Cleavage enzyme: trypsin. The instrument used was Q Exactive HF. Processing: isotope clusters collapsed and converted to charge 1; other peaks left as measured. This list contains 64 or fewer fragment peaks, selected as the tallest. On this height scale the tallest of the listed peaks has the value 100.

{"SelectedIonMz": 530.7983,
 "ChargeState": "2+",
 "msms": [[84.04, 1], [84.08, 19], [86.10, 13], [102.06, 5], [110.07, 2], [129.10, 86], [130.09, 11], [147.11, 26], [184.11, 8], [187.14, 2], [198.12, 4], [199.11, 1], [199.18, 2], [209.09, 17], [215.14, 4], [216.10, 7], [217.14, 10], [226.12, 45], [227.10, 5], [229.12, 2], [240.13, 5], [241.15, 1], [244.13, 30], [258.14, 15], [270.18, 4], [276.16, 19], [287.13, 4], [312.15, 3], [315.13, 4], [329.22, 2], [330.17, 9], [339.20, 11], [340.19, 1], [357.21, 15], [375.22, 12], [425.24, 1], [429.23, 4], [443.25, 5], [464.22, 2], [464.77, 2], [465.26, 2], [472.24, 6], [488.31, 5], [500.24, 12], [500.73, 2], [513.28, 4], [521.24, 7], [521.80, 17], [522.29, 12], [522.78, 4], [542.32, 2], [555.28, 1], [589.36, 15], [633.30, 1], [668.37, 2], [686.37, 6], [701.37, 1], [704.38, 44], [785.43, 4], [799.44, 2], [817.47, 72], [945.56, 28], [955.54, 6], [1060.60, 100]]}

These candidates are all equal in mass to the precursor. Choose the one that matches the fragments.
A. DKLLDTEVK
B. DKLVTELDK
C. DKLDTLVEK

Option C: DKLDTLVEK. The b and y ions that match come to 8 for A, 8 for B and 13 for C.

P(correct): 99%
Peak labels: y1-H2O at 129.10, y7 at 817.47, b2-H2O at 226.12, y6 at 704.38, b2 at 244.13, y8 at 945.56, y1 at 147.11, immonium K-NH3 at 84.08, y2 at 276.16, b3 at 357.21, y2-H2O at 258.14, y5 at 589.36, immonium L/I at 86.10, y3 at 375.22, precursor-NH3²⁺ at 522.29, y1-NH3 at 130.09, b3-H2O at 339.20, int(LDT) at 330.17, b4 at 472.24, b6 at 686.37, b2-NH3 at 227.10, immonium E at 102.06, int(LDTL) at 443.25, y4 at 488.31, b7 at 785.43, int(DTLV) at 429.23, int(TL) at 215.14, int(LDT-H2O) at 312.15, int(TL-CO) at 187.14, b6-H2O at 668.37, int(LD) at 229.12, a3 at 329.22, y8-NH3²⁺ at 464.77, b5-H2O at 555.28, immonium E-H2O at 84.04, b3-NH3 at 340.19